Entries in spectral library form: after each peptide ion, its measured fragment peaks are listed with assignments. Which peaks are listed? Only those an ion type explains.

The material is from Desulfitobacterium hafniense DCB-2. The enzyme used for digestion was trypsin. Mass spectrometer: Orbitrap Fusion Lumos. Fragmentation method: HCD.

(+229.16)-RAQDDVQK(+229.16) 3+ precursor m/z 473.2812
m/z 408.218 intensidad 100 = b5 2+
m/z 230.172 intensidad 76 = cleaved tag
m/z 376.280 intensidad 63 = y1
m/z 504.340 intensidad 54 = y2
m/z 798.401 intensidad 43 = b5-NH3
m/z 350.704 intensidad 43 = b4 2+
m/z 603.408 intensidad 31 = y3
m/z 815.428 intensidad 30 = b5
m/z 487.313 intensidad 28 = y2-NH3
m/z 701.409 intensidad 28 = y4-NH3
m/z 440.287 intensidad 16 = b2-NH3
m/z 718.436 intensidad 15 = y4
m/z 457.313 intensidad 14 = b2
m/z 568.346 intensidad 12 = b3-NH3
m/z 700.401 intensidad 9 = b4
Chance of being right: 0.99

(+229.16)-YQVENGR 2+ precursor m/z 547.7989
m/z 521.298 intensidad 100 = b2
m/z 230.173 intensidad 79 = cleaved tag
m/z 620.367 intensidad 56 = b3
m/z 749.410 intensidad 53 = b4
m/z 346.187 intensidad 51 = y3
m/z 175.121 intensidad 46 = y1
m/z 393.238 intensidad 45 = b1
m/z 158.094 intensidad 35 = y1-NH3
m/z 702.359 intensidad 32 = y6
m/z 136.077 intensidad 26 = Imm-Y
m/z 365.243 intensidad 22 = a1
m/z 863.454 intensidad 21 = b5
m/z 592.372 intensidad 20 = a3
m/z 574.300 intensidad 20 = y5
m/z 329.160 intensidad 19 = y3-NH3
m/z 721.415 intensidad 16 = a4
m/z 493.302 intensidad 15 = a2
m/z 539.286 intensidad 15 = parent-NH3 2+
m/z 215.116 intensidad 14 = y2-NH3
m/z 232.143 intensidad 13 = y2
m/z 475.230 intensidad 13 = y4
m/z 685.332 intensidad 12 = y6-NH3
m/z 112.088 intensidad 12 = Imm-R-NH3
Chance of being right: 0.99

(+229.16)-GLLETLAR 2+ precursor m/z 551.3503
m/z 743.457 intensidad 100 = b5
m/z 642.409 intensidad 95 = b4
m/z 175.121 intensidad 92 = y1
m/z 513.365 intensidad 46 = b3
m/z 400.280 intensidad 41 = b2
m/z 460.292 intensidad 38 = y4
m/z 856.542 intensidad 34 = b6
m/z 725.446 intensidad 34 = b5-H2O
m/z 230.172 intensidad 30 = cleaved tag
m/z 229.132 intensidad 25 = y2-NH3
m/z 158.094 intensidad 23 = y1-NH3
m/z 287.195 intensidad 22 = b1
m/z 702.421 intensidad 19 = y6
m/z 372.285 intensidad 18 = a2
m/z 715.462 intensidad 18 = a5
m/z 614.414 intensidad 13 = a4
m/z 828.547 intensidad 13 = a6
m/z 927.578 intensidad 13 = b7
m/z 589.336 intensidad 12 = y5
m/z 815.505 intensidad 12 = y7
m/z 838.531 intensidad 12 = b6-H2O
m/z 246.159 intensidad 11 = y2
m/z 542.345 intensidad 9 = parent-H2O 2+
m/z 485.370 intensidad 8 = a3
m/z 359.244 intensidad 8 = y3
m/z 342.217 intensidad 7 = y3-NH3
m/z 344.185 intensidad 7 = int. LET
m/z 259.199 intensidad 6 = a1
Chance of being right: 0.99

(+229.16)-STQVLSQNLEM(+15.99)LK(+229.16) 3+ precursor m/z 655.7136
m/z 645.383 intensidad 100 = b4
m/z 546.314 intensidad 86 = b3
m/z 376.280 intensidad 50 = y1
m/z 758.468 intensidad 50 = b5
m/z 701.446 intensidad 36 = y4-CH4SO
m/z 489.365 intensidad 35 = y2
m/z 572.403 intensidad 33 = y3-CH4SO
m/z 617.388 intensidad 21 = a4
m/z 230.172 intensidad 21 = cleaved tag
m/z 845.501 intensidad 18 = b6
m/z 636.401 intensidad 16 = y3
m/z 765.445 intensidad 15 = y4
m/z 1087.604 intensidad 12 = b8
m/z 418.254 intensidad 12 = b2
m/z 827.490 intensidad 11 = b6-H2O
m/z 216.100 intensidad 11 = int. SQ
m/z 814.531 intensidad 11 = y5-CH4SO
m/z 518.319 intensidad 10 = a3
m/z 973.561 intensidad 10 = b7
m/z 928.574 intensidad 7 = y6-CH4SO
m/z 200.141 intensidad 7 = int. QV-CO
m/z 330.144 intensidad 6 = int. SQN
m/z 730.473 intensidad 5 = a5
m/z 317.205 intensidad 5 = b1
m/z 955.550 intensidad 5 = b7-H2O
m/z 528.303 intensidad 5 = b3-H2O
m/z 243.111 intensidad 5 = int. QN
m/z 228.136 intensidad 4 = int. QV
m/z 747.434 intensidad 4 = y4-H2O
Chance of being right: 0.99